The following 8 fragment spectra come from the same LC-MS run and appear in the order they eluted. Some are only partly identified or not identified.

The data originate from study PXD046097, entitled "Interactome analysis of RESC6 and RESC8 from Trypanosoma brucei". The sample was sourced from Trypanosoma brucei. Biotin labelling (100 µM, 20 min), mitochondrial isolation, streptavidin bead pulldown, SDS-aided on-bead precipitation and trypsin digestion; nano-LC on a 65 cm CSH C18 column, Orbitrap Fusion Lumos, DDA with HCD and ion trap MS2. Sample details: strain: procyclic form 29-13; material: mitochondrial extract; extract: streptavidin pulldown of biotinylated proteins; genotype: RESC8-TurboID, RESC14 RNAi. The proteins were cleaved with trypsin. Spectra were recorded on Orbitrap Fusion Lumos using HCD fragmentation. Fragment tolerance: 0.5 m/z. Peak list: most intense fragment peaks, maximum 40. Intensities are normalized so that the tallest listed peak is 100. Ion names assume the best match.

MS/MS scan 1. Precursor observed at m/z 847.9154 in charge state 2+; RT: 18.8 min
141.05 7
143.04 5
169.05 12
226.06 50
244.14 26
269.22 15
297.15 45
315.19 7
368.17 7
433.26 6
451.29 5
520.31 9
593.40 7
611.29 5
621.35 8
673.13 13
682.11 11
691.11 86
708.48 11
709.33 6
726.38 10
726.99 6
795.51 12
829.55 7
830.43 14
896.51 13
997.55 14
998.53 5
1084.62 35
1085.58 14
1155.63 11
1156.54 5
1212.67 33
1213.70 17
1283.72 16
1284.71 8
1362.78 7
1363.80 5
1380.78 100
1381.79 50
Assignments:
y4	433.26
y5 +S	520.31
y6 +T	621.35
y7 +S	708.48
y8 +S	795.51
y9 +T	896.51
y10 +T	997.55
y11 +S	1084.62
y12 +A	1155.63
y13 +G	1212.67
y14 +A	1283.72
y15 +P	1380.78
y15(2+)	691.11
y16(2+) +A	726.38
b2 +AA	143.04
b3 +T	244.14
b4 +A	315.19
b8	611.29
y15-H2O	1362.78
y15-H2O(2+)	682.11
b3-H2O	226.06
b4-H2O	297.15
b8-H2O	593.40
y7 isotope	709.33
y10 isotope	998.53
y11 isotope	1085.58
y12 isotope	1156.54
y13 isotope	1213.70
y14 isotope	1284.71
y15 isotope	1381.79
Best match: AATAPAGASTTSSTSSAQK, secure

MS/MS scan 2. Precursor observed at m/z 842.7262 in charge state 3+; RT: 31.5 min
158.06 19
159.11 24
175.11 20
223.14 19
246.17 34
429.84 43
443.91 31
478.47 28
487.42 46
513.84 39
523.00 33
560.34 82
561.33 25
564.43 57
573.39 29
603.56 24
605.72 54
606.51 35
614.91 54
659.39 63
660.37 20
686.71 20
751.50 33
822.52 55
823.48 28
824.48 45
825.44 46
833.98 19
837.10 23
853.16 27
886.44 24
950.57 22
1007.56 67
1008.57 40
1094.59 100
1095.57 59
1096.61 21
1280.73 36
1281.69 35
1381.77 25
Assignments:
y1 +R	175.11
y2 +A	246.17
y6	560.34
y7 +V	659.39
y8 +Y	822.52
y9 +Q	950.57
y10 +G	1007.56
y11 +S	1094.59
y12 +W	1280.73
y13 +T	1381.77
b7	886.44
b7(2+)	443.91
b8(2+) +S	487.42
b9(2+) +A	523.00
b10(2+) +T	573.39
b15(2+)	853.16
y1-NH3	158.06
b11-H2O(2+)	614.91
b13-H2O(2+)	751.50
b12(3+) or b8-H2O(2+)	478.47
prec-H2O(3+)	837.10
Imm-W	159.11
y6 isotope	561.33
y7 isotope	660.37
y8 isotope	823.48
y10 isotope	1008.57
y11 isotope	1095.57
y12 isotope	1281.69
Best match: NNYRNAH(ox)SATTWSGQYVGGAEAR, favoured

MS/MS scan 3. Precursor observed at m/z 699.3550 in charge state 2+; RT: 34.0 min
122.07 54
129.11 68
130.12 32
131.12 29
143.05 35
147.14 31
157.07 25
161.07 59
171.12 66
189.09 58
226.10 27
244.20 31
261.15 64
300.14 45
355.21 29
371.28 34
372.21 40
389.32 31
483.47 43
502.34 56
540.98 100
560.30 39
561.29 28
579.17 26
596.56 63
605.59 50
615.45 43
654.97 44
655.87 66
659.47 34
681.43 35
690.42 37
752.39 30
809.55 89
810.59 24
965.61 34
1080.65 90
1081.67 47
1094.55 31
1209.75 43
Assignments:
y1 +K	147.14
y2 +N	261.15
y3 +Q	389.32
y4 +L	502.34
y5 +L	615.45
y6 +H	752.39
y7 +G	809.55
y9 +GV	965.61
y9(2+)	483.47
y10 +N(deam)	1080.65
y10(2+)	540.98
y11 +E	1209.75
y11(2+)	605.59
y12(2+) +T	655.87
b2 +ST	189.09
y1-H2O	129.11
y3-H2O	371.28
b2-H2O	171.12
b3-H2O	300.14
a2	161.07
prec-H2O(2+)	690.42
y7 isotope	810.59
y10 isotope	1081.67
Best match: STEN(deam)GVGHLLQNK, secure

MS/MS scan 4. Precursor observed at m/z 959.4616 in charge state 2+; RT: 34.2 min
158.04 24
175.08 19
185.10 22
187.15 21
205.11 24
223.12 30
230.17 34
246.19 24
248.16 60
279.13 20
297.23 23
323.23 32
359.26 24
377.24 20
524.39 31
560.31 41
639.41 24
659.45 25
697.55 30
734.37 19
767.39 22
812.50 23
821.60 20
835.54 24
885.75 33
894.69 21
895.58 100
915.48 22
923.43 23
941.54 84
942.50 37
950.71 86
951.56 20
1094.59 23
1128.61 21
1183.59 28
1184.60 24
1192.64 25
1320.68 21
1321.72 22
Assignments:
y2 +TK	248.16
y3 +E	377.24
y4 +F	524.39
y5 +D	639.41
y10	1192.64
y11 +Q	1320.68
y14(2+) +GYT	821.60
y2-H2O	230.17
y3-H2O	359.26
y14-H2O(2+)	812.50
a6 or b12(2+)	697.55
y7-H2O or b14(2+)	835.54
y11 isotope	1321.72
Best match: KFGYTQHTTVDDFETK at M+1, secure

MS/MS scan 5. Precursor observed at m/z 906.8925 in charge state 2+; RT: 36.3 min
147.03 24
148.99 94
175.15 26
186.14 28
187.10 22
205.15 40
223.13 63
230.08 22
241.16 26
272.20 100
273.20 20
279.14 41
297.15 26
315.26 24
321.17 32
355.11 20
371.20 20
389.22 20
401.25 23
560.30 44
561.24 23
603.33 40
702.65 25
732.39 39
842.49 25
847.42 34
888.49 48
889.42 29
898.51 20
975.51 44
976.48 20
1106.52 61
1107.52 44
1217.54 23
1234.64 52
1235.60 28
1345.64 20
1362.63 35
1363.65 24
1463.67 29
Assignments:
y1 +R	175.15
y2 +P	272.20
y3 +E	401.25
y5 +AM	603.33
y6 +E	732.39
y7 +D	847.42
y8 +Q	975.51
y9 +M	1106.52
y10 +Q	1234.64
y11 +Q	1362.63
y12 +T	1463.67
y14(2+) +GY	842.49
b3 +AGG	186.14
y10-NH3	1217.54
y11-NH3	1345.64
b6-H2O	560.30
a4	321.17
y8 isotope	976.48
y9 isotope	1107.52
y10 isotope	1235.60
y11 isotope	1363.65
Best match: AGGYTQQMQDEAMEPR at M+1, secure

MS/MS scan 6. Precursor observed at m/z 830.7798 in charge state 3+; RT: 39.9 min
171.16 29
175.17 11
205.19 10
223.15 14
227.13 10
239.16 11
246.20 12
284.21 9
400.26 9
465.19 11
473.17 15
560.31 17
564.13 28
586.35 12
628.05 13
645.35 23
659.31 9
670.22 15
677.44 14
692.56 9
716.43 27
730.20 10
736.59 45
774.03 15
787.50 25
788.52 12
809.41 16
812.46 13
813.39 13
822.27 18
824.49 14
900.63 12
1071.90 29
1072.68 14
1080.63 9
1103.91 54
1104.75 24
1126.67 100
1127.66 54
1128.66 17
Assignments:
y1 +R	175.17
y2 +A	246.20
y4 +PG	400.26
y7 +GST	645.35
y8 +A	716.43
y9 +A	787.50
y10 +L	900.63
y12 +PE	1126.67
y12(2+)	564.13
y13(2+) +K	628.05
y16(2+) +LM(ox)Q	822.27
y19(3+) +HEV	670.22
y21(2+) +PT	1103.91
y22(3+) +I	774.03
b2 +AV	171.16
b3 +I	284.21
prec-H2O(3+)	824.49
y9 isotope	788.52
y12 isotope	1127.66
Best match: AVIPTHEVLM(ox)QKPELAAGSTPGAR at M+1, probable

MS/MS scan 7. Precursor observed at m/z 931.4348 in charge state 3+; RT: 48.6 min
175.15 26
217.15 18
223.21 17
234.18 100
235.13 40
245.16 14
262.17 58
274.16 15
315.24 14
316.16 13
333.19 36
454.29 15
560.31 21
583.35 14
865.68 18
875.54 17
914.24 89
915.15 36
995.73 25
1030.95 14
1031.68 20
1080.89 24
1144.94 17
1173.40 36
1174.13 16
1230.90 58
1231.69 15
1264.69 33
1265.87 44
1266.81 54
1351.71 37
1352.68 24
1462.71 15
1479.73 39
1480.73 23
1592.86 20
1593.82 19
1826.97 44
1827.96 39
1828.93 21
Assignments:
y1 +R	175.15
y4 +AAH	454.29
y5 +E	583.35
y7 +YE	875.54
y10 +PYE	1264.69
y11 +S	1351.71
y12 +Q	1479.73
y13 +I	1592.86
y14(2+) +H	865.68
y15 +P	1826.97
y15(2+)	914.24
y16(2+) +Y	995.73
y17(2+) +A	1030.95
y18(2+) +V	1080.89
y20(2+) +GA	1144.94
y21(2+) +G	1173.40
y22(2+) +N(deam)	1230.90
y23(2+) +A	1265.87
b2 +NF	262.17
b3 +A	333.19
y12-NH3	1462.71
b2-NH3	245.16
b3-H2O	315.24
a2	234.18
y11 isotope	1352.68
y12 isotope	1480.73
y13 isotope	1593.82
y15 isotope	1827.96
Best match: NFAN(deam)GGAVAYPHIQSPYEYEEAAHR, favoured; else NFANGGAVAYPHIQ(deam)SPYEYEEAAHR, outside chance; else NFANGGAVAYPHIQSPYEYEEAAHR at M+1, outside chance

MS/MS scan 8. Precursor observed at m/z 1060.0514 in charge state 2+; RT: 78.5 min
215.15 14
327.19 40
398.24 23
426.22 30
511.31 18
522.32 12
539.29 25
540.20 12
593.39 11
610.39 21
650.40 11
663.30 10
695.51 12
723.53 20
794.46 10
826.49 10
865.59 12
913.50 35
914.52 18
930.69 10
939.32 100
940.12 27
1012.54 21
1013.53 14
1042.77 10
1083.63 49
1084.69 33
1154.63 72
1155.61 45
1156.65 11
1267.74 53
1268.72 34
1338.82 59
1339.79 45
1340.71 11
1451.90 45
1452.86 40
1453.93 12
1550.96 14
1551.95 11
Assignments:
y5	663.30
y6 +Y	826.49
y7 +S	913.50
y8 +V	1012.54
y9 +A	1083.63
y10 +A	1154.63
y11 +L	1267.74
y12 +A	1338.82
y13 +L	1451.90
y14 +V	1550.96
y17(2+) +PNN(deam)	939.32
b6-H2O	650.40
a2	215.15
y7 isotope	914.52
y8 isotope	1013.53
y9 isotope	1084.69
y10 isotope	1155.61
y11 isotope	1268.72
y12 isotope	1339.79
y13 isotope	1452.86
Best match: EIPNN(deam)VLALAAVSYLC(cam)SQR, uncertain; else EIPN(deam)NVLALAAVSYLC(cam)SQR, outside chance
The fragments leave the site open.